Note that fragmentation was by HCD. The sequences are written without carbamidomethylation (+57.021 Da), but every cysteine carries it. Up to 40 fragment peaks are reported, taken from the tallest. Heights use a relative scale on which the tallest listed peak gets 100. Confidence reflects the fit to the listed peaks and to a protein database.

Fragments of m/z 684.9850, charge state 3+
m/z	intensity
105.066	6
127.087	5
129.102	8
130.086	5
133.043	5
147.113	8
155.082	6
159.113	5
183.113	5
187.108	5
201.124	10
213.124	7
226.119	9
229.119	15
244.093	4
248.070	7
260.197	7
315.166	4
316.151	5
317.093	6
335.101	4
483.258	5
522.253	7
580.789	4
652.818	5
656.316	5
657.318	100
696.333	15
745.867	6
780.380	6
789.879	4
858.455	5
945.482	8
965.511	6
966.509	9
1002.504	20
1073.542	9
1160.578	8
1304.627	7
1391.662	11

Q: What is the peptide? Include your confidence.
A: LDSCSVSGSSAGSSCHTILK [confident]

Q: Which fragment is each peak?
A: 129.102 -> y1-H2O | 130.086 -> y1-NH3 | 133.043 -> C(cam) immonium | 147.113 -> y1 | 159.113 -> internal-SV-CO | 187.108 -> internal-SV | 201.124 -> a2 | 229.119 -> b2 | 248.070 -> internal-SC | 260.197 -> y2 | 316.151 -> b3 | 317.093 -> internal-SCS-H2O | 335.101 -> internal-SCS | 580.789 -> y11(2+) | 652.818 -> y13(2+) | 696.333 -> y14(2+) | 745.867 -> y15(2+) | 780.380 -> y16-H2O(2+) | 858.455 -> y7 | 945.482 -> y8 | 1002.504 -> y9 | 1073.542 -> y10 | 1160.578 -> y11 | 1304.627 -> y13 | 1391.662 -> y14

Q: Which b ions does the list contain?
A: b2 and b3.